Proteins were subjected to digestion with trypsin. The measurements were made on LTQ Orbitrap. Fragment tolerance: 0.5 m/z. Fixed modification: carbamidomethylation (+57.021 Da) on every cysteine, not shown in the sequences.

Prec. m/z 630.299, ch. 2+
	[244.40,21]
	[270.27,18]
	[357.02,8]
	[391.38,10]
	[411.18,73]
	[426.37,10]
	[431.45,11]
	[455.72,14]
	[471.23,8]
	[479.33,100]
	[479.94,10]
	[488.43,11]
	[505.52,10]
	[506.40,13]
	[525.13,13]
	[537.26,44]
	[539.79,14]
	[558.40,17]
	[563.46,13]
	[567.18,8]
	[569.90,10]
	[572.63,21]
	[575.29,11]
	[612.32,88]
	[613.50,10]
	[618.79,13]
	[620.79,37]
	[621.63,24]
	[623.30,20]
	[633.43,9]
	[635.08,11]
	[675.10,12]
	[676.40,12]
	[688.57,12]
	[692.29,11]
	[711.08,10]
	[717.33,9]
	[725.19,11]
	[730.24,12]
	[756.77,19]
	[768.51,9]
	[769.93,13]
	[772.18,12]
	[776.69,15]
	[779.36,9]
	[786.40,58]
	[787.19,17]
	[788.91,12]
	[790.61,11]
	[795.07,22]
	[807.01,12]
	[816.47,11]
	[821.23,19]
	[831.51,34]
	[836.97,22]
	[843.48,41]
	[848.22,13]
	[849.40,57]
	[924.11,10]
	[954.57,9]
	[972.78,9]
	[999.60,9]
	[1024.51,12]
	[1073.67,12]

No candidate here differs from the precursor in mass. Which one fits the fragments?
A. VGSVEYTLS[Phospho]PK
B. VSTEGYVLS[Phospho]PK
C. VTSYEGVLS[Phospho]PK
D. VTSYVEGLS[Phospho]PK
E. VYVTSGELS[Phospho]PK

B fits best. Series b and y, matched ions: 4 for A, 9 for B, 5 for C, 4 for D and 3 for E.

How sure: almost certain, 99%
Assignments: y3 411.18, y4-H3PO4 426.37, y9++ 537.26, y5 623.30, y6 786.40, b8-H2O 831.51, y7 843.48, b8 849.40